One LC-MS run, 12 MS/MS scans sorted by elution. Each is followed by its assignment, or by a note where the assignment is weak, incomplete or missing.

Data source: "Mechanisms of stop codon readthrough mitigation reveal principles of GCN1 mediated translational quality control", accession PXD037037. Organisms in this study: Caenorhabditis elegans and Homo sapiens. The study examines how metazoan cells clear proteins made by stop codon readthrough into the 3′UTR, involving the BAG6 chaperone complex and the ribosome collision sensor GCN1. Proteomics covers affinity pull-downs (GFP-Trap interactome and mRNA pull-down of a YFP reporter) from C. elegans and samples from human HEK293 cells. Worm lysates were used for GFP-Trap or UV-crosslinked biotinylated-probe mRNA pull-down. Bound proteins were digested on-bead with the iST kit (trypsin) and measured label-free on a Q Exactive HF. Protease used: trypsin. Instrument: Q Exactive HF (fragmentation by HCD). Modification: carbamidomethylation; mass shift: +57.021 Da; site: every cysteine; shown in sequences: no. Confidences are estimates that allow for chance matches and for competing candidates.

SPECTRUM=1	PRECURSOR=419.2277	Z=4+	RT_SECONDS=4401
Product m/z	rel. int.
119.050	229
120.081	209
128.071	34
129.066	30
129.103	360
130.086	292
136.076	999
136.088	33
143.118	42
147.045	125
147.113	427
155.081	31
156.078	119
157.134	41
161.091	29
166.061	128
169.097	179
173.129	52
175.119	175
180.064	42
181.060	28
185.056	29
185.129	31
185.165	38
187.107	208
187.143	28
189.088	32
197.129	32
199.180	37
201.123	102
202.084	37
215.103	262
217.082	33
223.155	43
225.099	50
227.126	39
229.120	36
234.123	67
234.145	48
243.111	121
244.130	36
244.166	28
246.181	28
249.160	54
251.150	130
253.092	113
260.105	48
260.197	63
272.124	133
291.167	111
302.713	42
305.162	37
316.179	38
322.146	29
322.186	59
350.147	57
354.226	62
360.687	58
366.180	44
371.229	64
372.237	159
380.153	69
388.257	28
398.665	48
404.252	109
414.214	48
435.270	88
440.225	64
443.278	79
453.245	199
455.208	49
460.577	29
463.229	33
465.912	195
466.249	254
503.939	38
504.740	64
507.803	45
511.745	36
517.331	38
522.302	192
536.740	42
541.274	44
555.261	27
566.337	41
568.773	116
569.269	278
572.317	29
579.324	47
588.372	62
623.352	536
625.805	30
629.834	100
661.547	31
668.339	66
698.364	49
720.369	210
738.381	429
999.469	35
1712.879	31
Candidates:
* YIHDEEERLVQLK selected as M+2 (almost certain, 99%)
Bond coverage: 10 of 12 | Precursor neutral mass: 1672.882 Da (M+2 peak)
Peaks accounted for:
129.10  y1-H2O
130.09  y1-NH3
136.08  imm. Y
147.11  y1
244.17  y4²⁺
249.16  a2
260.20  y2
366.18  IHD internal
371.23  y3-NH3
388.26  y3
414.21  b3
443.28  y7²⁺
465.91  y11³⁺
466.25  y11³⁺ isotope
507.80  y8²⁺
536.74  b8²⁺
572.32  y9²⁺
629.83  y10²⁺
698.36  y11²⁺

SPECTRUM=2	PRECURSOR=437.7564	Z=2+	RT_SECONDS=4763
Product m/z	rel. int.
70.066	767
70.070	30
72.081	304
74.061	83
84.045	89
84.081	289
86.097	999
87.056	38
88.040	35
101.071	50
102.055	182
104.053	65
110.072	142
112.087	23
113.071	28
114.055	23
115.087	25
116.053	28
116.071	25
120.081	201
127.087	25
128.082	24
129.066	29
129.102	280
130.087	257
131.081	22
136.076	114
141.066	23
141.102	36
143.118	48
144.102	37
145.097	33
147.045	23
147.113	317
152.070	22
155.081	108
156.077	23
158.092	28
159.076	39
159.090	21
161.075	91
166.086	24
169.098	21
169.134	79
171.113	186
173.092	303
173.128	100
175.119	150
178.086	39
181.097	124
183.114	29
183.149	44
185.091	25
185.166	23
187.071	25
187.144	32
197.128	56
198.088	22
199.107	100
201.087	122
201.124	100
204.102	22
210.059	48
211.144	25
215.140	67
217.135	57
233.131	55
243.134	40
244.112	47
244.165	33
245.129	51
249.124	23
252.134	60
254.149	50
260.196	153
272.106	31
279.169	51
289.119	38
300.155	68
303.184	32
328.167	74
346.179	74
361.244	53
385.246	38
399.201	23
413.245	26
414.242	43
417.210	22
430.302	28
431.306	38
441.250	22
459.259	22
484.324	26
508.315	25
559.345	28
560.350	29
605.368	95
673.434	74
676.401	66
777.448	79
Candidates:
* PTAPFTLK (almost certain, 99%)
Bond coverage: 7 of 7 | Source protein: WD_REPEATS_REGION domain-containing protein (swan-1, Q93758) | Protein positions: 206-213 | Precursor neutral mass: 873.498 Da
Peaks accounted for:
70.07  imm. P
74.06  imm. T
84.08  imm. K-NH3
86.10  imm. L/I
120.08  imm. F
129.10  y1-H2O
130.09  y1-NH3
141.10  AP-CO internal
145.10  TA-CO internal
147.11  y1
155.08  TA-H2O internal
169.10  AP internal
171.11  a2
173.09  TA internal
181.10  b2-H2O
187.14  TL-CO internal
197.13  TL-H2O internal
199.11  b2
215.14  TL internal
245.13  PF internal
249.12  FT internal
252.13  b3-H2O
260.20  y2
303.18  y5²⁺
361.24  y3
417.21  TAPF internal
459.26  PFTL internal
508.32  y4
605.37  y5
676.40  y6
777.45  y7

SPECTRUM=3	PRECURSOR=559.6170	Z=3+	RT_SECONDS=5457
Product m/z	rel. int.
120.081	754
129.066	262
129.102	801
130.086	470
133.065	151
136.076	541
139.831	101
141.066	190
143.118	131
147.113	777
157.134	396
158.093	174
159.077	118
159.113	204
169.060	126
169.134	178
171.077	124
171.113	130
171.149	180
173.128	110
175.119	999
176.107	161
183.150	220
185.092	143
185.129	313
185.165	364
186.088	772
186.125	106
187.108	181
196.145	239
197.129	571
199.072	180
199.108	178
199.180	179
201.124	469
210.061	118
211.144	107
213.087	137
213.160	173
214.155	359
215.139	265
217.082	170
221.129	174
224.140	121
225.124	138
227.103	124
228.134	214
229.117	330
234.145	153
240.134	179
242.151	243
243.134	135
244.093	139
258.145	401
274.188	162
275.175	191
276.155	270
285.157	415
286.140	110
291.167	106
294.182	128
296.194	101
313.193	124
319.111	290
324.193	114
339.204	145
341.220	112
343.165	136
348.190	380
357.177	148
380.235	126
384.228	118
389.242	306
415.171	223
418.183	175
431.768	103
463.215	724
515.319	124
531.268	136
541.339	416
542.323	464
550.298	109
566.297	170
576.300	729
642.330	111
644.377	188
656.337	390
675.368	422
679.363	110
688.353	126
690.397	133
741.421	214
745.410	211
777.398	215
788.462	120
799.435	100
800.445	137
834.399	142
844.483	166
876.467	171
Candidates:
* ANVVSDSSEIVLN[+0.9840]GGSK (almost certain, 99%)
Bond coverage: 11 of 16 | Source protein: V-type proton ATPase 116 kDa subunit a 2 (vha-5, G5EEK9) | Protein positions: 713-729 | Precursor neutral mass: 1675.829 Da
Peaks accounted for:
129.10  y1-H2O
130.09  y1-NH3
147.11  y1
158.09  a2
169.06  b2-NH3
186.09  b2
234.15  y2
285.16  b3
286.14  LN[+0.9840]G internal
291.17  y3
343.17  LN[+0.9840]GG internal
348.19  y4
384.23  b4
463.22  y5
576.30  y6
675.37  y7
788.46  y8

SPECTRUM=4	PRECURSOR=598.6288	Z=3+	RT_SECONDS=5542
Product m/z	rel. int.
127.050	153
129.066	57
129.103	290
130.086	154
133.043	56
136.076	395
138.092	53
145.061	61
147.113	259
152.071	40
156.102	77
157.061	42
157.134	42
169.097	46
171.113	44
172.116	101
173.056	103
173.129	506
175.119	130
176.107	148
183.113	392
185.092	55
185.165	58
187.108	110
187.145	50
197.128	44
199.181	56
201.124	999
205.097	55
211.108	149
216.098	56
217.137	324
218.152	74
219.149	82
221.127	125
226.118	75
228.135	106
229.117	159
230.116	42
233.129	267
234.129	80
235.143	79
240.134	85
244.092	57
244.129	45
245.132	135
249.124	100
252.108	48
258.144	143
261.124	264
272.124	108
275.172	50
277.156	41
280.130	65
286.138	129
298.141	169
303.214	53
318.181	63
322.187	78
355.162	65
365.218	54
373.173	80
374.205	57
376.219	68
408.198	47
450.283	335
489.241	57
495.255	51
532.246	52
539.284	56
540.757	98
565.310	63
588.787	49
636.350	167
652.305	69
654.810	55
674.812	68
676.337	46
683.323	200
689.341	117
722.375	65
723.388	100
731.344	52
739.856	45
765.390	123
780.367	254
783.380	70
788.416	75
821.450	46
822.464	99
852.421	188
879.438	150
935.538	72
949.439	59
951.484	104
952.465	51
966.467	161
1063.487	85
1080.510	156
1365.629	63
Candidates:
* EVSLGDLNNSEADFRK (almost certain, 99%)
Bond coverage: 12 of 15 | Source protein: Small ribosomal subunit protein eS1 (rps-3A, P48154) | Protein positions: 66-81 | Precursor neutral mass: 1792.865 Da | Termini: one end was not made by the enzyme
Peaks accounted for:
129.10  y1-H2O
130.09  y1-NH3
147.11  y1
201.12  a2
211.11  b2-H2O
229.12  b2
240.13  SLG-H2O internal
258.14  SLG internal
286.14  LGD internal
298.14  b3-H2O
303.21  y2
373.17  SLGD internal
450.28  y3
532.25  y9-NH3²⁺
540.76  y9²⁺
565.31  y4
588.79  y10-NH3²⁺
636.35  y5
654.81  y11²⁺
674.81  y12-NH3²⁺
683.32  y12²⁺
731.34  y13-NH3²⁺
765.39  y6
783.38  y14²⁺
852.42  y7
949.44  y8-NH3
966.47  y8
1063.49  y9-NH3
1080.51  y9
1365.63  y12

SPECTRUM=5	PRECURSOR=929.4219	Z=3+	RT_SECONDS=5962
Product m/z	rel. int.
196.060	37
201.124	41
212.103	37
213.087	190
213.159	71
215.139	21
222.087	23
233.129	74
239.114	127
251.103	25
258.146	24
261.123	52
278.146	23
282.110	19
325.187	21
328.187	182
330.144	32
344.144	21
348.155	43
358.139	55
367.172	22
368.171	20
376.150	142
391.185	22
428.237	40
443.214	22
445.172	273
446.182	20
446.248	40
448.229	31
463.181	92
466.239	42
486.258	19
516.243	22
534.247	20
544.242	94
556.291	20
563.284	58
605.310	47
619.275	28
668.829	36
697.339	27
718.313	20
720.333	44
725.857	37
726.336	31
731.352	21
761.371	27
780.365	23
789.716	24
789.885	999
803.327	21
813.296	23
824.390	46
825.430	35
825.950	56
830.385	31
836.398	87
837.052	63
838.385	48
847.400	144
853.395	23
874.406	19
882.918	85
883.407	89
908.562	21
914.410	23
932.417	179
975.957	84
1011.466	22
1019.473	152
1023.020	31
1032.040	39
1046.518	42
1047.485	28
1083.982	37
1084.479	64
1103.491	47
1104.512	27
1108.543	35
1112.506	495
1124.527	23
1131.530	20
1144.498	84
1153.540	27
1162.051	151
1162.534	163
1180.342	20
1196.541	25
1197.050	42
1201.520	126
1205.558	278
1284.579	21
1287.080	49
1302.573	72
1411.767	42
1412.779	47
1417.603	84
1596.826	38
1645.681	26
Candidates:
* DPYSVGESWAN[+0.9840]GAGGPGGPPPVSSDRDR selected as M+1 (highly likely, 90%)
Bond coverage: 18 of 27 | Source protein: RRM domain-containing protein (hrpf-1, Q9BIB7) | Protein positions: 390-417 | Precursor neutral mass: 2785.244 Da (M+1 peak)
Peaks accounted for:
212.10  GGP internal
213.09  b2
233.13  PY-CO internal
251.10  YS internal
261.12  PY internal
348.16  a3
358.14  b3-H2O
368.17  y6²⁺
376.15  b3
428.24  y3-H2O
445.17  b4-H2O
446.25  y3
463.18  b4
466.24  y8²⁺
544.24  b5-H2O
563.28  y10²⁺
619.28  b6
668.83  y13²⁺
697.34  y14²⁺
718.31  y6-NH3
725.86  y15²⁺
761.37  y16²⁺
789.89  y17²⁺
838.39  y18-H2O²⁺
847.40  y18²⁺
874.41  y19-NH3²⁺
882.92  y19²⁺
975.96  y20²⁺
1011.47  y9-NH3
1019.47  y21²⁺
1083.98  y22²⁺
1084.48  y22²⁺ isotope
1103.49  y23-H2O²⁺
1108.54  y10-NH3
1112.51  y23²⁺
1153.54  y24-NH3²⁺
1162.05  y24²⁺
1196.54  y25-H2O²⁺
1197.05  y25-NH3²⁺
1205.56  y25²⁺
1287.08  y26²⁺

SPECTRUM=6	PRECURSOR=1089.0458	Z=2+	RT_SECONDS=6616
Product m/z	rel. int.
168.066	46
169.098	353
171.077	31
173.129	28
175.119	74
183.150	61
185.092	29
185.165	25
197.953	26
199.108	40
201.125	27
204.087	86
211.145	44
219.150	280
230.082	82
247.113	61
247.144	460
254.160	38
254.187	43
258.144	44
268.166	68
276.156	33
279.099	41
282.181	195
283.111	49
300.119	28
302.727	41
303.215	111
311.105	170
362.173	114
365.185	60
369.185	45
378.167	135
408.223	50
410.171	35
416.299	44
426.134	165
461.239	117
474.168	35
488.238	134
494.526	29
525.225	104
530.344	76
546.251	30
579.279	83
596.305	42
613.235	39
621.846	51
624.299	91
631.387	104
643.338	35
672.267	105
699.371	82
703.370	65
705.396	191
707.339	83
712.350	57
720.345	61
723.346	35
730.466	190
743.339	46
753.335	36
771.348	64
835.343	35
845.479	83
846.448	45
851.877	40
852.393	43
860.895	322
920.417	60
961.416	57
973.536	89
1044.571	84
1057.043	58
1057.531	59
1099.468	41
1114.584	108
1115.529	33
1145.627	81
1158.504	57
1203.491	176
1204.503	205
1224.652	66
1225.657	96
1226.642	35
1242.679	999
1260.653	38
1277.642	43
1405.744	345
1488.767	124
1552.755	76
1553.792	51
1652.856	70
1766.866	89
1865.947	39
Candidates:
* VFVDYM[+15.9949]YPTAQDVTNIRK selected as M+1 (almost certain, 99%)
Bond coverage: 14 of 17 | Source protein: Peptidase_M13_N domain-containing protein (nep-17, O45569) | Protein positions: 1246-1263 | Precursor neutral mass: 2176.077 Da (M+1 peak)
Peaks accounted for:
173.13  VT-CO internal
199.11  PT internal
201.13  VT internal
219.15  a2
247.14  b2
279.10  DY internal
283.11  YM[+15.9949]-CO internal
303.22  y2
311.11  YM[+15.9949] internal
362.17  FVD internal
378.17  VDY internal
416.30  y3
426.13  DYM[+15.9949] internal
461.24  b4
474.17  YM[+15.9949]Y internal
530.34  y4
596.31  a5
621.85  y11²⁺
624.30  b5
631.39  y5
703.37  y12²⁺
707.34  b6-CH4SO
730.47  y6
743.34  a6
753.34  b6-H2O
771.35  b6
845.48  y7
973.54  y8
1044.57  y9
1145.63  y10
1224.65  y11-H2O
1225.66  y11-NH3
1242.68  y11
1405.74  y12
1552.76  y13
1766.87  y15-CH4SO
1865.95  y16-CH4SO

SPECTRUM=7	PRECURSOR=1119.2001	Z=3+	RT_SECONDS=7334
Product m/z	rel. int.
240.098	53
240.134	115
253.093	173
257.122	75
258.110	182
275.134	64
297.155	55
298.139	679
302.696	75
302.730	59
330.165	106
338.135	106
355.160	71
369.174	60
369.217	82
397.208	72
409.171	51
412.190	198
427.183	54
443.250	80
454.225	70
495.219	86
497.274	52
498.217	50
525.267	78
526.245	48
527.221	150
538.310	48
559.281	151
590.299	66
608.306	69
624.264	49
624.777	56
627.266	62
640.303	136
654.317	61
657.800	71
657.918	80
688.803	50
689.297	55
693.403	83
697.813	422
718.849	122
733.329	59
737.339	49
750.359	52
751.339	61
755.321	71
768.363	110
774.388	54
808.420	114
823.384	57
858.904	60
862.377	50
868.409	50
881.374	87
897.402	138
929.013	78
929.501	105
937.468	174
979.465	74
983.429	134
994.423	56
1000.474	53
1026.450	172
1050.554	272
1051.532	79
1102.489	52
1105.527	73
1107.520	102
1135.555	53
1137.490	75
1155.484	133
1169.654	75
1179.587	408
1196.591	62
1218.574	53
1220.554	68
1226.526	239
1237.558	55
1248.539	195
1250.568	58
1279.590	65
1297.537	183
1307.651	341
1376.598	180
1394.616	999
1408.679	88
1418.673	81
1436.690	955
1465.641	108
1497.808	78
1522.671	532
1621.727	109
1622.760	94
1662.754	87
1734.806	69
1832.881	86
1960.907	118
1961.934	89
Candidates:
* TVEIIHDELEQEPEAVGAPAAEEEQLDHQQ selected as M+1 (almost certain, 99%)
Bond coverage: 22 of 29 | Source protein: Small hydrophilic protein (CELE_F43G6.10, Q9XVX2) | Protein positions: 61-90 | Precursor neutral mass: 3354.578 Da (M+1 peak)
Peaks accounted for:
240.13  APA internal
253.09  HD internal
257.12  y2-H2O
258.11  y2-NH3
275.13  y2
297.16  GAPA internal
298.14  PEA internal
330.17  b3
355.16  QEP internal
369.17  PAAE internal
397.21  PEAV internal
412.19  y3
427.18  EPEA internal
443.25  b4
454.23  PEAVG internal
495.22  IHDE internal
498.22  PAAEE internal
525.27  PEAVGA internal
527.22  y4
590.30  b10²⁺
640.30  y5
654.32  b11²⁺
688.80  y12-H2O²⁺
689.30  y12-NH3²⁺
693.40  b6
697.81  y12²⁺
718.85  b12²⁺
733.33  y13²⁺
750.36  y6-H2O
751.34  y6-NH3
768.36  y6
808.42  b7
823.38  b14-NH3²⁺
858.90  b15-NH3²⁺
897.40  y7
937.47  b8
1026.45  y8
1050.55  b9
1137.49  y9-H2O
1155.48  y9
1179.59  b10
1226.53  y10
1307.65  b11
1376.60  y12-H2O
1394.62  y12
1418.67  b12-H2O
1436.69  b12
1465.64  y13
1522.67  y14
1621.73  y15
1832.88  b16

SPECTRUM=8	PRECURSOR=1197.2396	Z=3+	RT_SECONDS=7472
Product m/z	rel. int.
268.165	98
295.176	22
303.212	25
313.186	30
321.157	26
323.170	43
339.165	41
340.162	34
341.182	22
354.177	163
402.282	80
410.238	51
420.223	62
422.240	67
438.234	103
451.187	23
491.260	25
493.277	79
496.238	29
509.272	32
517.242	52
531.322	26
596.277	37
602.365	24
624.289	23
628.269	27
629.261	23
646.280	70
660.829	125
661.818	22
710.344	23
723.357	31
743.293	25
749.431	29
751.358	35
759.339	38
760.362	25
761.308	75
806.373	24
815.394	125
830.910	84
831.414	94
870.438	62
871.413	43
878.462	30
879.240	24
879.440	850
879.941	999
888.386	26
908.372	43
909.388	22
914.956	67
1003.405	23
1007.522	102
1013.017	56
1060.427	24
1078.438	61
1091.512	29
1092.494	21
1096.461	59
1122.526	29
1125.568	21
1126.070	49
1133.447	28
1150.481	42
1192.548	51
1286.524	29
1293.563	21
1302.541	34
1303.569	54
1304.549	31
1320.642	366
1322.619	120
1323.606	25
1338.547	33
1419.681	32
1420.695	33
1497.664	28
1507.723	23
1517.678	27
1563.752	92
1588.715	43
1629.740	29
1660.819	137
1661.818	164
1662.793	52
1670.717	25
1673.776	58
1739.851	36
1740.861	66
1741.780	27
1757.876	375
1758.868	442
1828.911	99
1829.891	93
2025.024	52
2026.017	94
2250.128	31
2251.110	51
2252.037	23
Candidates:
* NQPQQYEDFSTPQPVAPPGSVPTDEEFAEVRK selected as M+2 (highly likely, 95%)
* NQPQQYEDFSTPQ[+0.9840]PVAPPGSVPTDEEFAEVRK selected as M+1 (less likely, 5%)
The extra dalton could be deamidation or an isotope peak.
Bond coverage: 21 of 31 | Source protein: Vacuolar protein sorting-associated protein VTA1 homolog (CELE_T23G11.7, O45812) | Protein positions: 250-281 | Precursor neutral mass: 3588.697 Da (M+2 peak)
Peaks accounted for for the leading candidate:
268.17  PVA internal
303.21  y2
323.17  PQP internal
339.17  PPGS internal
340.16  b3
341.18  PGSV internal
354.18  QPQ internal
402.28  y3
422.24  PQPV internal
438.23  PPGSV internal
451.19  b4-NH3
493.28  PQPVA internal
517.24  PQQY internal
531.32  y4
596.28  b5
602.37  y5
646.28  PQQYE internal
660.83  y11²⁺
749.43  y6
759.34  b6
761.31  PQQYED internal
830.91  y15²⁺
831.41  y15²⁺ isotope
870.44  y16-H2O²⁺
878.46  y7
879.44  y16²⁺
879.94  y16²⁺ isotope
888.39  b7
914.96  y17²⁺
1003.41  b8
1007.52  y8
1013.02  y19²⁺
1122.53  y9
1125.57  y21²⁺
1126.07  y21²⁺ isotope
1133.45  b9-NH3
1150.48  b9
1320.64  y11
1338.55  b11
1563.75  y14
1660.82  y15
1661.82  y15 isotope
1739.85  y16-H2O
1740.86  y16-NH3
1741.78  b15-H2O
1757.88  y16
1758.87  y16 isotope
1828.91  y17
2025.02  y19
2026.02  y19 isotope
2250.13  y21

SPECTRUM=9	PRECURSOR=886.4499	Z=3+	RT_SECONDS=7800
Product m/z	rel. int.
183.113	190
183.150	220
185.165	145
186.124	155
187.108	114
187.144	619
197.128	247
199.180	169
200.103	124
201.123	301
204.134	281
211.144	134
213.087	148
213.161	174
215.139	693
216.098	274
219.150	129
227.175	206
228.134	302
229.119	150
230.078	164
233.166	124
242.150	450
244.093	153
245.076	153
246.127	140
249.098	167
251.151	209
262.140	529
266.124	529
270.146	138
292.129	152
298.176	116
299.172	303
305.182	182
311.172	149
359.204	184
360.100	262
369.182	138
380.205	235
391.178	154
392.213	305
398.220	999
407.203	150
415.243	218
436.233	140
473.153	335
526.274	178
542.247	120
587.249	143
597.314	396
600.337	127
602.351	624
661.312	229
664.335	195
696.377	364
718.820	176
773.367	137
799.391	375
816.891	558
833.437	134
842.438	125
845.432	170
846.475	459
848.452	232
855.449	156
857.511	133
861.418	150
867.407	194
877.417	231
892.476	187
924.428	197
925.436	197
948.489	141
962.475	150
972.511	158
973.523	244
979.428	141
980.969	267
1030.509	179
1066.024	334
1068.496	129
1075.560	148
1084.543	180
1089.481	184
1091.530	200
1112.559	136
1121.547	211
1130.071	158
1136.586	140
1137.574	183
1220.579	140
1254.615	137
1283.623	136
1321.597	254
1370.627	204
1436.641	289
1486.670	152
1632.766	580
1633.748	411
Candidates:
* FLHQAVLNTPVDTEIRMNWEDK selected as M+1 (almost certain, 99%)
Bond coverage: 14 of 21 | Source protein: Vitellogenin-6 (vit-6, P18948) | Protein positions: 933-954 | Precursor neutral mass: 2656.328 Da (M+1 peak)
Peaks accounted for:
233.17  a2
262.14  y2
298.18  TPV internal
299.17  QAV internal
380.21  b3-H2O
391.18  y3
398.22  b3
526.27  b4
542.25  PVDTE internal
597.31  b5
661.31  y10²⁺
696.38  b6
718.82  y11²⁺
799.39  y20³⁺
816.89  y13²⁺
867.41  y14²⁺
924.43  y15²⁺
980.97  y16²⁺
1030.51  y17²⁺
1066.02  y18²⁺
1091.53  y8
1121.55  y19-NH3²⁺
1130.07  y19²⁺
1220.58  y9
1321.60  y10
1436.64  y11
1632.77  y13

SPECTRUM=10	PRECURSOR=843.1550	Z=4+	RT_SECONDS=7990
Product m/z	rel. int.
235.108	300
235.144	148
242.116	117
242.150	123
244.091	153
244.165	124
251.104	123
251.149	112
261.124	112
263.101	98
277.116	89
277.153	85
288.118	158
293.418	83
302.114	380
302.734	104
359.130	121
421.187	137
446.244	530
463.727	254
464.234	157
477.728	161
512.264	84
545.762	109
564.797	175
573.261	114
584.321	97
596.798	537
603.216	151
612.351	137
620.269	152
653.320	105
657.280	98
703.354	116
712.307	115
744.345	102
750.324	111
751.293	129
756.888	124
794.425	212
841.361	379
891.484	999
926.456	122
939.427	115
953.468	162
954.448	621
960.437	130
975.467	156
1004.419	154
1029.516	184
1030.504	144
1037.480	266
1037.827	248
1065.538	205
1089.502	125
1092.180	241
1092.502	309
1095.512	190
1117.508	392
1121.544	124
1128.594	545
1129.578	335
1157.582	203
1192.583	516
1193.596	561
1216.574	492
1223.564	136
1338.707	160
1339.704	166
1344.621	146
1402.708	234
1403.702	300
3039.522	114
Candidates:
* LTACHSGNIYVWGDFDQPLP[+15.9949]GMPPNGTHLR selected as M+3 (about even, 60%)
* LTACHSGNIYVWGDFDQPLPGM[+15.9949]PPNGTHLR selected as M+3 (less likely, 30%)
The doubt is over which residue is modified.
Source protein: Protein Skeletor (CELE_F20D1.3, Q93535) | Protein positions: 310-339 | Precursor neutral mass: 3368.591 Da (M+3 peak)
Peaks accounted for for the leading candidate:
302.11  P[+15.9949]GM internal
421.19  b8²⁺
446.24  y8²⁺
477.73  b9²⁺
596.80  y11²⁺
756.89  y14-H2O²⁺
794.43  y7
841.36  b8
891.48  y8
926.46  a9
954.45  b9
1117.51  b10
1192.58  y11
1193.60  y11 isotope
1216.57  b11
1402.71  y13
1403.70  y13 isotope

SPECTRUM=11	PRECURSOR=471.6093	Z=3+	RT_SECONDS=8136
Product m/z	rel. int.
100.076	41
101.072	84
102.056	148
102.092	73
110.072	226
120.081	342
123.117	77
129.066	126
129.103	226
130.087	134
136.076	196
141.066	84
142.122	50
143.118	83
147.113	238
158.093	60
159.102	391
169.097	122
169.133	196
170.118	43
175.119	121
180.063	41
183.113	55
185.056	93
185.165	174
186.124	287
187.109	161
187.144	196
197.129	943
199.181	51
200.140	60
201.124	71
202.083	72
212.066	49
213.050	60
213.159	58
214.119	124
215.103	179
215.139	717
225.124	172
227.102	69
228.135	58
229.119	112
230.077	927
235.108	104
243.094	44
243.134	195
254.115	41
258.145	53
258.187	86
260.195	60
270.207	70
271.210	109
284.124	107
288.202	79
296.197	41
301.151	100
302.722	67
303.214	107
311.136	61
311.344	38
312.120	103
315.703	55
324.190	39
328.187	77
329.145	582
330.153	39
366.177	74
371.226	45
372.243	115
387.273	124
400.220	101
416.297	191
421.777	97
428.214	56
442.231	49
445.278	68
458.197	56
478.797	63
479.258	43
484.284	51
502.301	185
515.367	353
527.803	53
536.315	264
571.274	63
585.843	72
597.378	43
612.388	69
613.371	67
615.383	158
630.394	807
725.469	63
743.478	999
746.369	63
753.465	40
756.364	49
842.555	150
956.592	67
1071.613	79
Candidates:
* ELVDNVLDVIRK (almost certain, 99%)
Bond coverage: 10 of 11 | Precursor neutral mass: 1411.806 Da | Termini: one end was not made by the enzyme
Peaks accounted for:
102.06  a1
129.10  y1-H2O
130.09  y1-NH3
147.11  y1
200.14  y3-NH3²⁺
215.14  a2
225.12  b2-H2O
243.13  b2
258.19  y4²⁺
303.21  y2
315.70  y5²⁺
324.19  b3-H2O
328.19  LVD internal
329.15  VDN internal
372.24  y6²⁺
416.30  y3
421.78  y7²⁺
428.21  VDNV internal
442.23  LVDN internal
478.80  y8²⁺
515.37  y4
527.80  y9-NH3²⁺
536.32  y9²⁺
571.27  b5
585.84  y10²⁺
612.39  y5-H2O
613.37  y5-NH3
630.39  y5
725.47  y6-H2O
743.48  y6
842.56  y7
956.59  y8
1071.61  y9

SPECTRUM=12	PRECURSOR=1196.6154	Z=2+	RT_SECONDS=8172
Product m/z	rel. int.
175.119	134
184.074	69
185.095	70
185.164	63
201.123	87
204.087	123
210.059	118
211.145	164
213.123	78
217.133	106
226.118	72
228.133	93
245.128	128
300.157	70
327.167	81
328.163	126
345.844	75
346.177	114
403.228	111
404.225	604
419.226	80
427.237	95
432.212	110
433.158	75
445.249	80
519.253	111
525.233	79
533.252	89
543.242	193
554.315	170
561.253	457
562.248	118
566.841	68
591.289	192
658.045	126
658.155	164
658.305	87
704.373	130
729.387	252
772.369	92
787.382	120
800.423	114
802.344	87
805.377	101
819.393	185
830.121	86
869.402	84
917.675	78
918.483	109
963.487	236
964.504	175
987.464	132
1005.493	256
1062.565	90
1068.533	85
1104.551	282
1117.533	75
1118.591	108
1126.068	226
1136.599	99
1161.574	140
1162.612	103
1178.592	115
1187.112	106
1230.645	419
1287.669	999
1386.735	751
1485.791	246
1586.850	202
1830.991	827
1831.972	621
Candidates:
* KSESEPFTVVGPAVYAPLDSAAR selected as M+1 (almost certain, 99%)
Bond coverage: 15 of 22 | Source protein: Ig-like domain-containing protein (zig-11, Q9BPN5) | Protein positions: 147-169 | Precursor neutral mass: 2391.216 Da (M+1 peak)
Peaks accounted for:
175.12  y1
201.12  TV internal
211.15  PL internal
217.13  PF-CO internal
226.12  GPA internal
245.13  PF internal
327.17  b3-H2O
328.16  PFT-H2O internal
346.18  PFT internal
404.23  y4
432.21  b4
433.16  SESE internal
519.25  y5
543.24  b5-H2O
561.25  b5
658.31  b6
729.39  y7
800.42  y8
805.38  b7
963.49  y9
987.46  b9-H2O
1005.49  b9
1062.57  y10
1104.55  b10
1161.57  b11
1187.11  precursor-H2O²⁺
1230.65  y12
1287.67  y13
1386.74  y14
1485.79  y15
1586.85  y16
1830.99  y18